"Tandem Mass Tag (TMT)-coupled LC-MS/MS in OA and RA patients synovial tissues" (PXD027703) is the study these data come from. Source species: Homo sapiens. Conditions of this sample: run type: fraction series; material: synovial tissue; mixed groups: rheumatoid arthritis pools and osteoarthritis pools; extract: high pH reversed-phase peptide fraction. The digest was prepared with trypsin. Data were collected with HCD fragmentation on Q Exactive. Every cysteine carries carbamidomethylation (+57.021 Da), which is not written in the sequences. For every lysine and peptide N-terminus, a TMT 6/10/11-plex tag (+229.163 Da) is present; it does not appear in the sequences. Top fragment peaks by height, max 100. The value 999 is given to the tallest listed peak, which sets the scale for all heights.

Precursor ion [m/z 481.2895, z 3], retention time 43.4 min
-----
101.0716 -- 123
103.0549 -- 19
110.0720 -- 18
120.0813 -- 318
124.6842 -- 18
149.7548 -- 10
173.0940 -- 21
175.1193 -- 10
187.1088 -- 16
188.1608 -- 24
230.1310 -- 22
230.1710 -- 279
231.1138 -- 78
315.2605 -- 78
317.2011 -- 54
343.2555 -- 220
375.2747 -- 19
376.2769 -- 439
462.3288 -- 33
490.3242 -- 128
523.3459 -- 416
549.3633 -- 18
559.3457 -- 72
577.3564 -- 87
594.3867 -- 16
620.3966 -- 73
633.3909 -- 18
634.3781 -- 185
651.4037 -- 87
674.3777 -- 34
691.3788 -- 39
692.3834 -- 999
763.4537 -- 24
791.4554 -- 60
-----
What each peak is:
ion	m/z
y1	376.2769
y2	523.3459
y3	651.4037
b1	343.2555
b2	490.3242
b3	577.3564
b4	692.3834
b5	791.4554
y3-H2O	633.3909
y3-NH3	634.3781
b3-H2O	559.3457
b4-H2O	674.3777
a1	315.2605
a2	462.3288
a3	549.3633
a5	763.4537
imm. Q	101.0716
imm. F	120.0813
intact tag	230.1710
Plausible peptides:
1. LFSDVQFK: 0.99
Elemental formula: C63[13C]8H110N12[15N]2O17; Monoisotopic mass: 1440.8382 Da; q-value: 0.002; Source protein: X-ray repair cross-complementing protein 6 (XRCC6, P12956); Residues: 153-160; Species: Homo sapiens; Observed mass: 1440.847 Da; Specificity: one end was not made by the enzyme